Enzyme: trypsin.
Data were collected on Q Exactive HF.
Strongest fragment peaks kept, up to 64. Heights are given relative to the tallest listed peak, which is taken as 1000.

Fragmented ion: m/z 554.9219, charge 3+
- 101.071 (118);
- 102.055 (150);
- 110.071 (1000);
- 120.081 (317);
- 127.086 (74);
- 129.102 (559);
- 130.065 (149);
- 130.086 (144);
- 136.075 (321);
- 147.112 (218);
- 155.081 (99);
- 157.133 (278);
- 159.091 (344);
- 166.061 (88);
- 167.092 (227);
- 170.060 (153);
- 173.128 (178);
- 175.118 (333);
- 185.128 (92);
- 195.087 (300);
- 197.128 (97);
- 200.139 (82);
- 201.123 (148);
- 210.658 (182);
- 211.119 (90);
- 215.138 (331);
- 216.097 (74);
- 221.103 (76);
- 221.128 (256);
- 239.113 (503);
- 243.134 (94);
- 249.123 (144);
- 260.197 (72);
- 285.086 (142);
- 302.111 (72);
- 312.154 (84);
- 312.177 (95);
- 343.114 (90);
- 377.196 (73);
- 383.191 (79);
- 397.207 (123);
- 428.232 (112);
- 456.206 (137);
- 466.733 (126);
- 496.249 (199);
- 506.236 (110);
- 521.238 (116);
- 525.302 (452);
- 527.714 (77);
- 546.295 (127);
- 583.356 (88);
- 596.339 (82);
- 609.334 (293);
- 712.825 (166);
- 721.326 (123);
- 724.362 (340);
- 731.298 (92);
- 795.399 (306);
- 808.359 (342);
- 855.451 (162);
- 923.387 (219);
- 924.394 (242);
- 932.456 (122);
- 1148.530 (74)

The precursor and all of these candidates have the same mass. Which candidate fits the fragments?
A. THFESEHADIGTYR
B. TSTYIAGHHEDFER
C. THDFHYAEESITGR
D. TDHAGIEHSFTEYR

THFESEHADIGTYR, candidate A.

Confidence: 0.99
Fragment ions:
- Imm-H, 110.071
- b2, 239.113
- y6, 724.362
- y1, 175.118
- Imm-Y, 136.075
- Imm-F, 120.081
- y7, 795.399
- y5, 609.334
- y4, 496.249
- y12^2+, 712.825
- Imm-E, 102.055
- y8^2+, 466.733
- y8, 932.456
- y13^3+, 521.238
- b6, 731.298
- a2, 211.119
- b9^2+, 527.714
- b2-18, 221.103
- y10, 1148.530